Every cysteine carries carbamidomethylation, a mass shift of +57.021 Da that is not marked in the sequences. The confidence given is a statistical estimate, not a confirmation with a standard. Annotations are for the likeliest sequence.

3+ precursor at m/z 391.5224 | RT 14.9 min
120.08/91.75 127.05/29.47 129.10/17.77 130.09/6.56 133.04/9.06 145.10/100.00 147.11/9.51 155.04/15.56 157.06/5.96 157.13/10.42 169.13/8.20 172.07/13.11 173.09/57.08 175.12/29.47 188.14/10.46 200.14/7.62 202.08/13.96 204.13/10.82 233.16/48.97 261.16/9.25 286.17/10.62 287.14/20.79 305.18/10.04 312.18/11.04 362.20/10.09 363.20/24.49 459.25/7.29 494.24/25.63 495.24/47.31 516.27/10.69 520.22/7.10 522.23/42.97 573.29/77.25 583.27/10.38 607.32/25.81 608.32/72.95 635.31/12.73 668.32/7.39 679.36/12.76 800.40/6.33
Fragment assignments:
mz,ion
175.12,y1+ +R
312.18,y2+ +H
459.25,y3+ +F
516.27,y4+ +G
573.29,y5+ +G
800.40,y7+ +NI
172.07,b2+ +GN
155.04,b2-NH3+
120.08,imm(F)
Match: GNSNNIGGFHR
Confidence in the match: confident
Runners-up: none in contention
Modified residues: none
Error: -2.5 ppm
Cleavages seen: 7 of 10
Protein: DEAD-box ATP-dependent RNA helicase rde-12 (rde-12, P90897)
Precursor neutral mass: 1171.545 Da
Residues the ladder does not order: G1-N2, S3-N4, N5-I6

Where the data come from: Organism: Caenorhabditis elegans. Sample conditions: material: embryos; treatment: heat stress (26 °C); extract: GFP-Trap immunoprecipitation. Enzyme used for proteolysis: trypsin. How were the spectra acquired? On Orbitrap Exploris 480, using HCD.